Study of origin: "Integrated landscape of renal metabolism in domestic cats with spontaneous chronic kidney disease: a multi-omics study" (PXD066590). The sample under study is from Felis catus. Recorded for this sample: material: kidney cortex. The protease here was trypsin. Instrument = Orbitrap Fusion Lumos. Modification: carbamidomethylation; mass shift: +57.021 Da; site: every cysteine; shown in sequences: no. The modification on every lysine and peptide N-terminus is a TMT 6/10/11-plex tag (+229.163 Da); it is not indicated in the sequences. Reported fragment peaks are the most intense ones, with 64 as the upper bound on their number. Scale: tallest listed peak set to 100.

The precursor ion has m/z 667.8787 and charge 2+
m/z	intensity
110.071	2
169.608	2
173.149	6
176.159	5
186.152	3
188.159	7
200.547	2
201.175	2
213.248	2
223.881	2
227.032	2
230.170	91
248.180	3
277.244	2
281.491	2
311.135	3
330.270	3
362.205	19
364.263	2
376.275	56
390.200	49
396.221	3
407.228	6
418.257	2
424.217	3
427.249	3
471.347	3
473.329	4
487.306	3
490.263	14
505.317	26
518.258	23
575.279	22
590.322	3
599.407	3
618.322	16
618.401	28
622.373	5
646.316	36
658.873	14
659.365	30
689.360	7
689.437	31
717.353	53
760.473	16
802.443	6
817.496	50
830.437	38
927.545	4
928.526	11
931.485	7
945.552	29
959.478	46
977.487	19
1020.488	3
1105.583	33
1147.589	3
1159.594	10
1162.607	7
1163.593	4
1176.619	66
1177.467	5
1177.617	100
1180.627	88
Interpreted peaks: 376.275 = y1 +K; 505.317 = y2 +E; 618.401 = y3 +L; 689.437 = y4 +A; 760.473 = y5 +A; 817.496 = y6 +G; 945.552 = y7 +Q; 390.200 = b1 +C; 518.258 = b2 +Q; 575.279 = b3 +G; 646.316 = b4 +A; 717.353 = b5 +A; 830.437 = b6 +L; 959.478 = b7 +E; 487.306 = y2-H2O; 927.545 = y7-H2O; 928.526 = y7-NH3; 362.205 = a1; 490.263 = a2; 618.322 = a4; 689.360 = a5; 802.443 = a6; 931.485 = a7; 658.873 = precursor-H2O^2; 659.365 = precursor-NH3^2; 230.170 = whole tag
Match: CQGAALEK
Posterior probability: 99%
PTMs: only the fixed ones; Chemical formula: C51[13C]8H101N13[15N]2O17S; Bonds covered: 7 of 7; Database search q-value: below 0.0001; Taxon: Felis catus; Measured neutral mass: 1333.743 Da